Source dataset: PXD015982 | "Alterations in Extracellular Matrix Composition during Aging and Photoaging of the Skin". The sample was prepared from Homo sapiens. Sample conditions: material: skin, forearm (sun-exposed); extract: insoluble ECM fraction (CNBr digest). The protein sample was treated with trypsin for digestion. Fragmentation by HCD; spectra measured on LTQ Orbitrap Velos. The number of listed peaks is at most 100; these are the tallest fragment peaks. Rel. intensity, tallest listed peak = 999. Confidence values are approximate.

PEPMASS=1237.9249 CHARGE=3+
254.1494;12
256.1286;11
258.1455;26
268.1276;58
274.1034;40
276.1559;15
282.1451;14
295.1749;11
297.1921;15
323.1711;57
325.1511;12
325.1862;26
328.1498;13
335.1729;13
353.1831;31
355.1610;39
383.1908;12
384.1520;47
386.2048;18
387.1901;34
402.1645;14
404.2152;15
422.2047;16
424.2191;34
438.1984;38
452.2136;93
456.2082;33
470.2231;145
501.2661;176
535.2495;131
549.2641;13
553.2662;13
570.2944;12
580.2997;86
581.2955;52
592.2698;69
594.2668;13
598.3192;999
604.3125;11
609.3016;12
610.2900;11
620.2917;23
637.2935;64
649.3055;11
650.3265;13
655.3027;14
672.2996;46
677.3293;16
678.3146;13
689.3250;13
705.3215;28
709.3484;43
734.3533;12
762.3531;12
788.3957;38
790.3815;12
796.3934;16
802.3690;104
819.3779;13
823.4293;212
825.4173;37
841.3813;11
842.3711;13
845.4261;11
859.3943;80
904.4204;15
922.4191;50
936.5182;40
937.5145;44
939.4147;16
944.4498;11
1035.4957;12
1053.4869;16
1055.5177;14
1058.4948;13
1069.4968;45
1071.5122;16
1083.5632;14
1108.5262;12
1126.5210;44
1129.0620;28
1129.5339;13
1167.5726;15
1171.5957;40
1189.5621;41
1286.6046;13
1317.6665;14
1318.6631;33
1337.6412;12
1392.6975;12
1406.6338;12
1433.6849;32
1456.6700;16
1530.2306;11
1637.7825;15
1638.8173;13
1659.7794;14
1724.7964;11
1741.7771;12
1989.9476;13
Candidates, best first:
1. TGDAGPVGPP[Oxidation]GPP[Oxidation]GPP[Oxidation]GP[Oxidation]PGPPSAGFDFSFLPQPPQEK	0.15
2. TGDAGPVGPP[Oxidation]GP[Oxidation]PGPP[Oxidation]GPP[Oxidation]GPPSAGFDFSFLPQPPQEK	0.15
3. none of these	0.70
The fragments leave the site open.
Neutral mass: 3710.753 Da
Fragment annotation (best match):
y5 598.3192
y7 823.4293
y4 501.2661
int. PP[Oxidation]GPP[Oxidation]G 535.2495
int. PPQE 452.2136
y5-H2O 580.2997
b8-H2O 637.2935
int. GPP[Oxidation] 268.1276
int. PQP 323.1711
y5-NH3 581.2955
b11 922.4191
b5-H2O 384.1520
y8 isotope 937.5145
y6-NH3 709.3484
b14 1189.5621
b3 274.1034
y8 936.5182
int. PQE 355.1610
int. P[Oxidation]GPP[Oxidation]G 438.1984
y3-NH3 387.1901
int. PPSA 353.1831
y2-H2O 258.1455
int. AGPV 325.1862
y3-H2O 386.2048
int. PQPPQE 677.3293
b17 1456.6700
b11-H2O 904.4204
y2 276.1559
y3 404.2152
y11 1317.6665
b5 402.1645
b8 655.3027
int. PPS 282.1451
y9 1083.5632
b15 1286.6046
int. P[Oxidation]PGPPS 549.2641
b9-H2O 734.3533
y13(2+) 790.3815
int. GPV 254.1494
int. GPP[Oxidation]G 325.1511
y15-H2O(2+) 845.4261
int. PSA 256.1286